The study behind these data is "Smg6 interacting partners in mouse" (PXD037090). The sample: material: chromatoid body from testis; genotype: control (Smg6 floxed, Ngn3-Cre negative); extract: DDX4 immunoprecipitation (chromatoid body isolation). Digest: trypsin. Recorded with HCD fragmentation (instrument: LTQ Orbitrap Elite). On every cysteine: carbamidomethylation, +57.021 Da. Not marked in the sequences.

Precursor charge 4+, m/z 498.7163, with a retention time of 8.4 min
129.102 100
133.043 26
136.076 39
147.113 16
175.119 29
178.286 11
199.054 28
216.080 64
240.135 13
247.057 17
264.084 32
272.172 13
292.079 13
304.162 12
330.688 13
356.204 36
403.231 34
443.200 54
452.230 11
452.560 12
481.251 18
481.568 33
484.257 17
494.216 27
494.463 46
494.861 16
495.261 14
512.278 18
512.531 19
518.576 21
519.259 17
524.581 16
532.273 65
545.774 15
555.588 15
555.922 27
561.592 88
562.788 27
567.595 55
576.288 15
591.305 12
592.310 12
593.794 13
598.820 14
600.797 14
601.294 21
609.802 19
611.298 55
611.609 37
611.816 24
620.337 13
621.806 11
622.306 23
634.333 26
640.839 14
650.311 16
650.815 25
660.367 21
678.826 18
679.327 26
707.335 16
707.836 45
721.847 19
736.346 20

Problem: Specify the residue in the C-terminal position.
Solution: That is arginine (R).

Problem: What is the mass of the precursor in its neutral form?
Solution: 1990.836 Da [(m/z − 1.00728) × 4].

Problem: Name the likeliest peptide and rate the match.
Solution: CMEESHQEATEKEVER
ID confidence: very strong

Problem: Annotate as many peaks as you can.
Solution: y(4)+ 532.273, y(14)+++ 567.595, p-NH3++++ 494.463, y(3)+ 403.231, y(12)+++ 481.568, a(2)+ 264.084, y(1)+ 175.119, p-H2O++++ 494.216, a(1)+ 133.043, y(10)-NH3++ 601.294, y(5)+ 660.367, y(10)++ 609.802, y(12)++ 721.847, y(8)++ 481.251, y(13)+++ 524.581, y(9)++ 545.774, y(10)-H2O++ 600.797, y(5)++ 330.688, b(2)+ 292.079, y(11)+++ 452.560, y(2)+ 304.162

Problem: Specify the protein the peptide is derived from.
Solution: Non-structural maintenance of chromosomes element 4 (Nsmce4a, G3XA30), residues 251 to 266.

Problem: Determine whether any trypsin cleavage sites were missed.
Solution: 1, C-terminal to K12.

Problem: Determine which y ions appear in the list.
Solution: y1, y2, y3, y4, y5, y8, y9, y10, y11, y12, y13 and y14.

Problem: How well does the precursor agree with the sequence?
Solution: Calc. m/z 498.7163, error 0.0 ppm.